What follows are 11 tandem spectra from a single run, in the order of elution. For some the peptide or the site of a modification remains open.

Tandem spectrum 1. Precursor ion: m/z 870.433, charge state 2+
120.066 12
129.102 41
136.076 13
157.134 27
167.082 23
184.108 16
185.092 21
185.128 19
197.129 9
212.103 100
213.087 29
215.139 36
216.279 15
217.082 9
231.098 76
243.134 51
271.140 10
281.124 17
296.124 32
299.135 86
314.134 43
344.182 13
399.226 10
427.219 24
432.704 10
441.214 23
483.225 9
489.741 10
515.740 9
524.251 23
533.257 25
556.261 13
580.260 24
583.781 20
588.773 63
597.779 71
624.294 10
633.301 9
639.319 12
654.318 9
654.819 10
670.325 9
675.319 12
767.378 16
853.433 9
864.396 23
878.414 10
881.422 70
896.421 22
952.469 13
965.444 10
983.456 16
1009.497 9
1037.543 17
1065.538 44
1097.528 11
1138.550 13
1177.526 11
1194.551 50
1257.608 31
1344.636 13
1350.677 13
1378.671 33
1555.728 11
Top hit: IAPNSPSRQNPSEIET [80%]
Identified fragments:
120.066 12 y(1)
129.102 41 ?
136.076 13 ?
157.134 27 a(2)
167.082 23 ?
184.108 16 ?
185.092 21 ?
185.128 19 b(2)
197.129 9 ?
212.103 100 ?
213.087 29 ?
215.139 36 ?
216.279 15 ?
217.082 9 ?
231.098 76 y(2)-H2O
243.134 51 ?
271.140 10 ?
281.124 17 ?
296.124 32 ?
299.135 86 ?
314.134 43 ?
344.182 13 y(3)-H2O
399.226 10 ?
427.219 24 ?
432.704 10 ?
441.214 23 ?
483.225 9 ?
489.741 10 ?
515.740 9 ?
524.251 23 ?
533.257 25 ?
556.261 13 ?
580.260 24 ?
583.781 20 ?
588.773 63 ?
597.779 71 ?
624.294 10 ?
633.301 9 ?
639.319 12 ?
654.318 9 ?
654.819 10 ?
670.325 9 ?
675.319 12 y(6)
767.378 16 ?
853.433 9 ?
864.396 23 ?
878.414 10 ?
881.422 70 ?
896.421 22 ?
952.469 13 ?
965.444 10 ?
983.456 16 ?
1009.497 9 ?
1037.543 17 a(10)
1065.538 44 b(10)
1097.528 11 ?
1138.550 13 ?
1177.526 11 ?
1194.551 50 ?
1257.608 31 y(11)
1344.636 13 y(12)
1350.677 13 a(13)
1378.671 33 b(13)
1555.728 11 y(14)

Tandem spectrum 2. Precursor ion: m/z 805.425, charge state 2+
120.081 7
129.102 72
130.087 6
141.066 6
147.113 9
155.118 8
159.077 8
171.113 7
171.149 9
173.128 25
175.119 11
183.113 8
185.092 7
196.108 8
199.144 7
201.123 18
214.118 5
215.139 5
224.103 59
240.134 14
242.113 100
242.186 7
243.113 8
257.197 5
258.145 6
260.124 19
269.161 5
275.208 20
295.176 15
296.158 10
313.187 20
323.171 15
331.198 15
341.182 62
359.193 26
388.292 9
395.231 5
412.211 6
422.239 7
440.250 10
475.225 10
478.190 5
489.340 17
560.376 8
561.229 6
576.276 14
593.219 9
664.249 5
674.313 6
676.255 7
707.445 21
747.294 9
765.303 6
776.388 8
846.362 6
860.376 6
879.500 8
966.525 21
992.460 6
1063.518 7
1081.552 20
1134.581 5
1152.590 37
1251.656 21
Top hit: GTTVVADSGDFATIKK [99%]
Identified fragments:
120.081 7 immonium F
129.102 72 y(1)-H2O
130.087 6 y(1)-NH3
141.066 6 b(2)-H2O
147.113 9 y(1)
155.118 8 ?
159.077 8 b(2)
171.113 7 internal VA
171.149 9 internal VV-CO
173.128 25 internal TV-CO
175.119 11 ?
183.113 8 internal TV-H2O
185.092 7 ?
196.108 8 ?
199.144 7 internal VV
201.123 18 internal TV
214.118 5 ?
215.139 5 internal TI
224.103 59 ?
240.134 14 ?
242.113 100 b(3)-H2O
242.186 7 internal IK
243.113 8 ?
257.197 5 y(2)-H2O
258.145 6 ?
260.124 19 b(3)
269.161 5 ?
275.208 20 y(2)
295.176 15 ?
296.158 10 ?
313.187 20 ?
323.171 15 ?
331.198 15 a(4)
341.182 62 b(4)-H2O
359.193 26 b(4)
388.292 9 y(3)
395.231 5 ?
412.211 6 ?
422.239 7 ?
440.250 10 y(8)++
475.225 10 ?
478.190 5 ?
489.340 17 y(4)
560.376 8 y(5)
561.229 6 ?
576.276 14 ?
593.219 9 ?
664.249 5 ?
674.313 6 ?
676.255 7 ?
707.445 21 y(6)
747.294 9 ?
765.303 6 ?
776.388 8 ?
846.362 6 ?
860.376 6 ?
879.500 8 y(8)
966.525 21 y(9)
992.460 6 ?
1063.518 7 ?
1081.552 20 y(10)
1134.581 5 y(11)-H2O
1152.590 37 y(11)
1251.656 21 y(12)

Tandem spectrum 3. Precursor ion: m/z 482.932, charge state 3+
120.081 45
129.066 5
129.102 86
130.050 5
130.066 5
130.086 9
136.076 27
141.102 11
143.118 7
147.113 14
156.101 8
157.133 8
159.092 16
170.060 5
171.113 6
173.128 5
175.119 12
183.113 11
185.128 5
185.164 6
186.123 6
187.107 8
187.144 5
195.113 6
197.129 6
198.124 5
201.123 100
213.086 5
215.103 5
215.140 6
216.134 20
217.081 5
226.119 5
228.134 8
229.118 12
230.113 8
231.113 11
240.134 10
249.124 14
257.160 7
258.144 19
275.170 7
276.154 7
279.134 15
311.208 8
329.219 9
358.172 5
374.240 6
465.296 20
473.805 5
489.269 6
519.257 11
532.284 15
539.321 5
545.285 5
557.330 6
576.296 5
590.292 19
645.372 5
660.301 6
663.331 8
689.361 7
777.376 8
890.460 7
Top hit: DLSKIINSSDVQK [99%]
Identified fragments:
120.081 45 ?
129.066 5 ?
129.102 86 y(1)-H2O
130.050 5 ?
130.066 5 ?
130.086 9 y(1)-NH3
136.076 27 ?
141.102 11 ?
143.118 7 ?
147.113 14 y(1)
156.101 8 ?
157.133 8 ?
159.092 16 ?
170.060 5 ?
171.113 6 ?
173.128 5 ?
175.119 12 ?
183.113 11 ?
185.128 5 ?
185.164 6 ?
186.123 6 ?
187.107 8 ?
187.144 5 ?
195.113 6 ?
197.129 6 ?
198.124 5 ?
201.123 100 a(2)
213.086 5 ?
215.103 5 ?
215.140 6 ?
216.134 20 ?
217.081 5 ?
226.119 5 ?
228.134 8 ?
229.118 12 b(2)
230.113 8 ?
231.113 11 ?
240.134 10 ?
249.124 14 ?
257.160 7 y(2)-H2O
258.144 19 y(2)-NH3
275.170 7 y(2)
276.154 7 ?
279.134 15 ?
311.208 8 internal LSK-H2O
329.219 9 internal LSK
358.172 5 ?
374.240 6 y(3)
465.296 20 ?
473.805 5 ?
489.269 6 y(4)
519.257 11 ?
532.284 15 ?
539.321 5 b(5)-H2O
545.285 5 ?
557.330 6 b(5)
576.296 5 y(5)
590.292 19 ?
645.372 5 ?
660.301 6 ?
663.331 8 y(6)
689.361 7 ?
777.376 8 y(7)
890.460 7 y(8)

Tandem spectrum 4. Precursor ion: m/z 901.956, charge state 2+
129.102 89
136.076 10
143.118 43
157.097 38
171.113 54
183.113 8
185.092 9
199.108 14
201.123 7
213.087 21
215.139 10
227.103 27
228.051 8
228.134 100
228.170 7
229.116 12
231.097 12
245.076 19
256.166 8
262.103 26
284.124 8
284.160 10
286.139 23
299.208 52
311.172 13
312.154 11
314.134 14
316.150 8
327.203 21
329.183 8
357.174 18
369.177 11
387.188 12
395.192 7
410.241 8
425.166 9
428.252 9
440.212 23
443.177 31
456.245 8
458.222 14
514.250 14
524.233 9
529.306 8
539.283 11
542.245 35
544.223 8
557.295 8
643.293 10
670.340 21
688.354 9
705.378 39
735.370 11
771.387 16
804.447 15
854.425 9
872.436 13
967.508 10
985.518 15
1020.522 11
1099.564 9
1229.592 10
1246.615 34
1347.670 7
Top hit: AVGVETPESEVKTTLNE [99%]
Identified fragments:
129.102 89 ?
136.076 10 ?
143.118 43 a(2)
157.097 38 ?
171.113 54 b(2)
183.113 8 ?
185.092 9 ?
199.108 14 ?
201.123 7 ?
213.087 21 ?
215.139 10 ?
227.103 27 ?
228.051 8 ?
228.134 100 b(3)
228.170 7 ?
229.116 12 ?
231.097 12 ?
245.076 19 y(2)-NH3
256.166 8 internal VGV
262.103 26 y(2)
284.124 8 ?
284.160 10 ?
286.139 23 internal GVE
299.208 52 a(4)
311.172 13 internal TLN-H2O
312.154 11 ?
314.134 14 internal PES
316.150 8 internal SEV
327.203 21 b(4)
329.183 8 internal TLN
357.174 18 y(3)-H2O
369.177 11 ?
387.188 12 internal GVET
395.192 7 ?
410.241 8 ?
425.166 9 ?
428.252 9 a(5)
440.212 23 ?
443.177 31 internal PESE
456.245 8 b(5)
458.222 14 y(4)-H2O
514.250 14 ?
524.233 9 ?
529.306 8 ?
539.283 11 b(6)-H2O
542.245 35 internal PESEV
544.223 8 ?
557.295 8 b(6)
643.293 10 ?
670.340 21 internal PESEVK
688.354 9 y(6)-NH3
705.378 39 y(6)
735.370 11 ?
771.387 16 ?
804.447 15 y(7)
854.425 9 ?
872.436 13 ?
967.508 10 ?
985.518 15 ?
1020.522 11 y(9)
1099.564 9 ?
1229.592 10 y(11)-NH3
1246.615 34 y(11)
1347.670 7 y(12)

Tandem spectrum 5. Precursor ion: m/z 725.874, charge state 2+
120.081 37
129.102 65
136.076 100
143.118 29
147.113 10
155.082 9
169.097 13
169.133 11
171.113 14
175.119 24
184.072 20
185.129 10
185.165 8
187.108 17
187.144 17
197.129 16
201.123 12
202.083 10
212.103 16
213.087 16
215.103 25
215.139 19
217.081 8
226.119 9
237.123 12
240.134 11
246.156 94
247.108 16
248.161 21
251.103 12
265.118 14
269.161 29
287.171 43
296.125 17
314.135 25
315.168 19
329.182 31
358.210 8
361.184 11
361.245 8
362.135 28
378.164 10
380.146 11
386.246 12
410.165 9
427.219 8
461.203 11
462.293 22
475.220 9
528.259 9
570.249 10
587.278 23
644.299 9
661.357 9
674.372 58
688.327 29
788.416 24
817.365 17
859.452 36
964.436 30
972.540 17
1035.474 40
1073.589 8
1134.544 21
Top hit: VDYTLANPDTITK [99%]
Identified fragments:
120.081 37 ?
129.102 65 y(1)-H2O
136.076 100 immonium Y
143.118 29 ?
147.113 10 y(1)
155.082 9 ?
169.097 13 ?
169.133 11 ?
171.113 14 ?
175.119 24 ?
184.072 20 ?
185.129 10 ?
185.165 8 ?
187.108 17 a(2)
187.144 17 ?
197.129 16 ?
201.123 12 ?
202.083 10 ?
212.103 16 ?
213.087 16 ?
215.103 25 b(2)
215.139 19 ?
217.081 8 ?
226.119 9 ?
237.123 12 ?
240.134 11 ?
246.156 94 ?
247.108 16 ?
248.161 21 y(2)
251.103 12 ?
265.118 14 ?
269.161 29 ?
287.171 43 ?
296.125 17 internal PDT-H2O
314.135 25 internal PDT
315.168 19 ?
329.182 31 ?
358.210 8 ?
361.184 11 ?
361.245 8 y(3)
362.135 28 internal DYT-H2O
378.164 10 b(3)
380.146 11 internal DYT
386.246 12 ?
410.165 9 ?
427.219 8 internal PDTI
461.203 11 b(4)-H2O
462.293 22 y(4)
475.220 9 ?
528.259 9 ?
570.249 10 ?
587.278 23 ?
644.299 9 ?
661.357 9 ?
674.372 58 y(6)
688.327 29 ?
788.416 24 y(7)
817.365 17 ?
859.452 36 y(8)
964.436 30 ?
972.540 17 y(9)
1035.474 40 ?
1073.589 8 y(10)
1134.544 21 ?

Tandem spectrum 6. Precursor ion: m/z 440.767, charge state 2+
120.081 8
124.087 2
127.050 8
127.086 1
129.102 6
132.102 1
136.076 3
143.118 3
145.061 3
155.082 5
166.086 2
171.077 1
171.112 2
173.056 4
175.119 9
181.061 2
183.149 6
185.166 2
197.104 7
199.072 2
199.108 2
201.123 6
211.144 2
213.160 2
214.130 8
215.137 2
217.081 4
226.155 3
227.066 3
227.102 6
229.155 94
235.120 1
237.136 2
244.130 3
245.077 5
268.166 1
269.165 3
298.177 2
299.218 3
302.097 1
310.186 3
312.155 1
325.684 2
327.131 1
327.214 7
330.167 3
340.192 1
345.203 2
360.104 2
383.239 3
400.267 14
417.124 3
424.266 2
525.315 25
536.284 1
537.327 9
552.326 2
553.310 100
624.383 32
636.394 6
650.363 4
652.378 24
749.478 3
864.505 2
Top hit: GRLPEVPI [90%]; GRIPEVPL [10%]
Identified fragments (best match):
120.081 8 ?
124.087 2 ?
127.050 8 ?
127.086 1 ?
129.102 6 ?
132.102 1 y(1)
136.076 3 ?
143.118 3 ?
145.061 3 ?
155.082 5 ?
166.086 2 ?
171.077 1 ?
171.112 2 ?
173.056 4 ?
175.119 9 ?
181.061 2 ?
183.149 6 ?
185.166 2 ?
197.104 7 b(2)-NH3
199.072 2 ?
199.108 2 internal PE-CO
201.123 6 ?
211.144 2 y(2)-H2O
213.160 2 ?
214.130 8 b(2)
215.137 2 ?
217.081 4 ?
226.155 3 ?
227.066 3 ?
227.102 6 internal PE
229.155 94 y(2)
235.120 1 ?
237.136 2 ?
244.130 3 ?
245.077 5 ?
268.166 1 ?
269.165 3 ?
298.177 2 ?
299.218 3 a(3)
302.097 1 ?
310.186 3 b(3)-NH3
312.155 1 ?
325.684 2 ?
327.131 1 ?
327.214 7 b(3)
330.167 3 ?
340.192 1 ?
345.203 2 ?
360.104 2 ?
383.239 3 ?
400.267 14 ?
417.124 3 ?
424.266 2 b(4)
525.315 25 a(5)
536.284 1 b(5)-NH3
537.327 9 ?
552.326 2 ?
553.310 100 b(5)
624.383 32 a(6)
636.394 6 ?
650.363 4 ?
652.378 24 b(6)
749.478 3 ?
864.505 2 ?

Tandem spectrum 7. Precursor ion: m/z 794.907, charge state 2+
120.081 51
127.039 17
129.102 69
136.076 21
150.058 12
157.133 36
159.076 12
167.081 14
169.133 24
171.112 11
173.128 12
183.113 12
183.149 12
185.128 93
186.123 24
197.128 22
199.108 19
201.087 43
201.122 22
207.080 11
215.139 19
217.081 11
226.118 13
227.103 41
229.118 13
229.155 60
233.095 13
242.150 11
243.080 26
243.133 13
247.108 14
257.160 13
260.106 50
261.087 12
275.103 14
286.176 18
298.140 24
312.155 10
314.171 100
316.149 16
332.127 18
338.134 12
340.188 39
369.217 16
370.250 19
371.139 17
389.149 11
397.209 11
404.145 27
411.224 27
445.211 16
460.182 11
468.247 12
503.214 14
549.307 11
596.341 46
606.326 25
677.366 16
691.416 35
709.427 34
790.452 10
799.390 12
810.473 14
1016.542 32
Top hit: IAEMQPELAGKITGM [99%]
Identified fragments:
120.081 51 ?
127.039 17 ?
129.102 69 ?
136.076 21 ?
150.058 12 y(1)
157.133 36 a(2)
159.076 12 ?
167.081 14 ?
169.133 24 ?
171.112 11 ?
173.128 12 ?
183.113 12 ?
183.149 12 ?
185.128 93 b(2)
186.123 24 ?
197.128 22 ?
199.108 19 ?
201.087 43 ?
201.122 22 ?
207.080 11 y(2)
215.139 19 ?
217.081 11 ?
226.118 13 ?
227.103 41 ?
229.118 13 ?
229.155 60 ?
233.095 13 ?
242.150 11 internal LAG
243.080 26 ?
243.133 13 ?
247.108 14 ?
257.160 13 internal AGK
260.106 50 ?
261.087 12 ?
275.103 14 ?
286.176 18 a(3)
298.140 24 ?
312.155 10 ?
314.171 100 b(3)
316.149 16 ?
332.127 18 internal AEM
338.134 12 ?
340.188 39 internal PEL
369.217 16 ?
370.250 19 ?
371.139 17 internal EMQ-H2O
389.149 11 internal EMQ
397.209 11 ?
404.145 27 ?
411.224 27 internal PELA
445.211 16 b(4)
460.182 11 ?
468.247 12 internal QPEL
503.214 14 ?
549.307 11 y(5)
596.341 46 internal PELAGK
606.326 25 y(6)
677.366 16 y(7)
691.416 35 ?
709.427 34 ?
790.452 10 y(8)
799.390 12 ?
810.473 14 ?
1016.542 32 y(10)

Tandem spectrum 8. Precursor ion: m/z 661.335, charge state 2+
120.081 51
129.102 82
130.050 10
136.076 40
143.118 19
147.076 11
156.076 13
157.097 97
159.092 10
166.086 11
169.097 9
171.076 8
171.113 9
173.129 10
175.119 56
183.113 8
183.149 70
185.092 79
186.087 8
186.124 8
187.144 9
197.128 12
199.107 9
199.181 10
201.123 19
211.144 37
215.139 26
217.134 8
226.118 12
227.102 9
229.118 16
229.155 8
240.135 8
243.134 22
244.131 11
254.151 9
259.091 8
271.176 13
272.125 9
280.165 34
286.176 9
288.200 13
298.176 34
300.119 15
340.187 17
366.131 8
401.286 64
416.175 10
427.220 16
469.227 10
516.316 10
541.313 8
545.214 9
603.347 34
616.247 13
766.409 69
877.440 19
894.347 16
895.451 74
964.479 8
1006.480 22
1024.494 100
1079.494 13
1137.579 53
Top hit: SPLEEYSDILR [99%]
Identified fragments:
120.081 51 ?
129.102 82 ?
130.050 10 ?
136.076 40 immonium Y
143.118 19 ?
147.076 11 ?
156.076 13 ?
157.097 97 a(2)
159.092 10 ?
166.086 11 ?
169.097 9 ?
171.076 8 ?
171.113 9 ?
173.129 10 ?
175.119 56 y(1)
183.113 8 ?
183.149 70 internal PL-CO
185.092 79 b(2)
186.087 8 ?
186.124 8 ?
187.144 9 ?
197.128 12 ?
199.107 9 ?
199.181 10 ?
201.123 19 internal DI-CO
211.144 37 internal PL
215.139 26 internal LE-CO
217.134 8 ?
226.118 12 ?
227.102 9 ?
229.118 16 internal DI
229.155 8 ?
240.135 8 ?
243.134 22 internal LE
244.131 11 ?
254.151 9 ?
259.091 8 internal EE
271.176 13 y(2)-NH3
272.125 9 ?
280.165 34 b(3)-H2O
286.176 9 ?
288.200 13 y(2)
298.176 34 b(3)
300.119 15 ?
340.187 17 internal PLE
366.131 8 internal YSD
401.286 64 y(3)
416.175 10 ?
427.220 16 b(4)
469.227 10 internal PLEE
516.316 10 y(4)
541.313 8 ?
545.214 9 ?
603.347 34 y(5)
616.247 13 ?
766.409 69 y(6)
877.440 19 y(7)-H2O
894.347 16 ?
895.451 74 y(7)
964.479 8 ?
1006.480 22 y(8)-H2O
1024.494 100 y(8)
1079.494 13 ?
1137.579 53 y(9)

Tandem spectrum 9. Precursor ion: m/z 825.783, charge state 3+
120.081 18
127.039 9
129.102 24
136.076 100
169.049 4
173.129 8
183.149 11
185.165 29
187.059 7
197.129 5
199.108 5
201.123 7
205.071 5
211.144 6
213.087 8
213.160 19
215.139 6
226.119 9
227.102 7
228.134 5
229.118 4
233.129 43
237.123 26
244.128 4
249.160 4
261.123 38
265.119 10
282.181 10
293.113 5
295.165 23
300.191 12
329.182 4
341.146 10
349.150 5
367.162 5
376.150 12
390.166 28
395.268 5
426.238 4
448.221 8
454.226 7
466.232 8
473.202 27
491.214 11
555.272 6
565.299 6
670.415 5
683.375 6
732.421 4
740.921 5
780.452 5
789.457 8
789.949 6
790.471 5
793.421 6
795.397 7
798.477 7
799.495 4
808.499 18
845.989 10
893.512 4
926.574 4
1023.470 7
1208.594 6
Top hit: IVSLKEQKPENITPIPYETYI [90%]
Identified fragments:
120.081 18 ?
127.039 9 ?
129.102 24 ?
136.076 100 immonium Y
169.049 4 ?
173.129 8 ?
183.149 11 ?
185.165 29 a(2)
187.059 7 ?
197.129 5 ?
199.108 5 ?
201.123 7 ?
205.071 5 ?
211.144 6 ?
213.087 8 ?
213.160 19 b(2)
215.139 6 ?
226.119 9 ?
227.102 7 ?
228.134 5 ?
229.118 4 ?
233.129 43 ?
237.123 26 ?
244.128 4 ?
249.160 4 ?
261.123 38 ?
265.119 10 ?
282.181 10 b(3)-H2O
293.113 5 ?
295.165 23 y(2)
300.191 12 b(3)
329.182 4 internal NIT
341.146 10 internal PEN
349.150 5 ?
367.162 5 ?
376.150 12 ?
390.166 28 internal PYE
395.268 5 b(4)-H2O
426.238 4 internal NITP
448.221 8 ?
454.226 7 ?
466.232 8 ?
473.202 27 ?
491.214 11 internal PYET
555.272 6 ?
565.299 6 ?
670.415 5 b(6)
683.375 6 ?
732.421 4 ?
740.921 5 b(13)++
780.452 5 b(7)-H2O
789.457 8 b(14)++
789.949 6 ?
790.471 5 ?
793.421 6 ?
795.397 7 ?
798.477 7 b(7)
799.495 4 ?
808.499 18 ?
845.989 10 b(15)++
893.512 4 ?
926.574 4 b(8)
1023.470 7 ?
1208.594 6 ?

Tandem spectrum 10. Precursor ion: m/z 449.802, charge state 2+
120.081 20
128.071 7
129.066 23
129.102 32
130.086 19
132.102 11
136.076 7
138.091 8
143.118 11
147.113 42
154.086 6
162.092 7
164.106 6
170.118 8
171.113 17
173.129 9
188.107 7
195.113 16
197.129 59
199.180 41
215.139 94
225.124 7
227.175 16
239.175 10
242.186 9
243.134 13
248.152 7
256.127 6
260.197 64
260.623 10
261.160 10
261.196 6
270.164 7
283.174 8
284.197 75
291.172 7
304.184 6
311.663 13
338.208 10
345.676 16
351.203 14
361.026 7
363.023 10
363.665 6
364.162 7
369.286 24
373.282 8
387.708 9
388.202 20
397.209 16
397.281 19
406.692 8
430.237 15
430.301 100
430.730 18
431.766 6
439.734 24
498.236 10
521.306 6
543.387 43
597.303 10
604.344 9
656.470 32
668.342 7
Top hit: EILIGLLK [99%]
Identified fragments:
120.081 20 ?
128.071 7 ?
129.066 23 ?
129.102 32 y(1)-H2O
130.086 19 y(1)-NH3
132.102 11 ?
136.076 7 ?
138.091 8 ?
143.118 11 ?
147.113 42 y(1)
154.086 6 ?
162.092 7 ?
164.106 6 ?
170.118 8 ?
171.113 17 ?
173.129 9 ?
188.107 7 ?
195.113 16 ?
197.129 59 ?
199.180 41 ?
215.139 94 a(2)
225.124 7 b(2)-H2O
227.175 16 ?
239.175 10 ?
242.186 9 y(2)-H2O
243.134 13 b(2)
248.152 7 ?
256.127 6 ?
260.197 64 y(2)
260.623 10 ?
261.160 10 ?
261.196 6 ?
270.164 7 ?
283.174 8 ?
284.197 75 internal LIG
291.172 7 ?
304.184 6 ?
311.663 13 ?
338.208 10 b(3)-H2O
345.676 16 ?
351.203 14 ?
361.026 7 ?
363.023 10 ?
363.665 6 ?
364.162 7 ?
369.286 24 ?
373.282 8 y(3)
387.708 9 ?
388.202 20 ?
397.209 16 ?
397.281 19 internal ILIG
406.692 8 ?
430.237 15 ?
430.301 100 y(4)
430.730 18 ?
431.766 6 ?
439.734 24 ?
498.236 10 ?
521.306 6 ?
543.387 43 y(5)
597.303 10 ?
604.344 9 ?
656.470 32 y(6)
668.342 7 ?

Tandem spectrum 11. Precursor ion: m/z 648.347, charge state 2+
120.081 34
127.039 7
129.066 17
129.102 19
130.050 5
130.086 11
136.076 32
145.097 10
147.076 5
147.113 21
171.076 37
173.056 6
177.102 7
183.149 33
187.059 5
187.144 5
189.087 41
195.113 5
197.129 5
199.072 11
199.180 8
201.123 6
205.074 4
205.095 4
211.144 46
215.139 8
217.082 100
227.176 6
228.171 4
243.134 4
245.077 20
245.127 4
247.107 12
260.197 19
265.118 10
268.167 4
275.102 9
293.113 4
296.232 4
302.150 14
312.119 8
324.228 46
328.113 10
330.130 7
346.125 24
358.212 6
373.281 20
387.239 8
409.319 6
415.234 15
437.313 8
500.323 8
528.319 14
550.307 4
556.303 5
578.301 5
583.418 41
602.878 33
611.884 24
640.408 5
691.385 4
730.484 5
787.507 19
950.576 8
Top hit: TDEYGFPIIIK [99%]
Identified fragments:
120.081 34 immonium F
127.039 7 ?
129.066 17 ?
129.102 19 y(1)-H2O
130.050 5 ?
130.086 11 y(1)-NH3
136.076 32 immonium Y
145.097 10 ?
147.076 5 ?
147.113 21 y(1)
171.076 37 ?
173.056 6 ?
177.102 7 ?
183.149 33 internal PI-CO
187.059 5 ?
187.144 5 ?
189.087 41 a(2)
195.113 5 ?
197.129 5 ?
199.072 11 b(2)-H2O
199.180 8 internal II-CO
201.123 6 ?
205.074 4 ?
205.095 4 ?
211.144 46 internal PI
215.139 8 ?
217.082 100 b(2)
227.176 6 internal II
228.171 4 ?
243.134 4 ?
245.077 20 internal DE
245.127 4 internal FP
247.107 12 ?
260.197 19 y(2)
265.118 10 internal EY-CO
268.167 4 ?
275.102 9 internal EY-H2O
293.113 4 internal EY
296.232 4 ?
302.150 14 internal GFP
312.119 8 ?
324.228 46 internal PII
328.113 10 b(3)-H2O
330.130 7 ?
346.125 24 b(3)
358.212 6 internal FPI
373.281 20 y(3)
387.239 8 ?
409.319 6 ?
415.234 15 internal GFPI
437.313 8 internal PIII
500.323 8 ?
528.319 14 ?
550.307 4 ?
556.303 5 ?
578.301 5 ?
583.418 41 y(5)
602.878 33 ?
611.884 24 ?
640.408 5 ?
691.385 4 ?
730.484 5 y(6)
787.507 19 y(7)
950.576 8 y(8)

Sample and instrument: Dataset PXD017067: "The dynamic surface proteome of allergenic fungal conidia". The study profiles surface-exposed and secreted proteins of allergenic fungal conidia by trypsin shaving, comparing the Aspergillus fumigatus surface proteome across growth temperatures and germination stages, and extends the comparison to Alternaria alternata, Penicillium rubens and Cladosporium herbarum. Digestion of the proteins employed trypsin. The mass spectrometer was Q Exactive.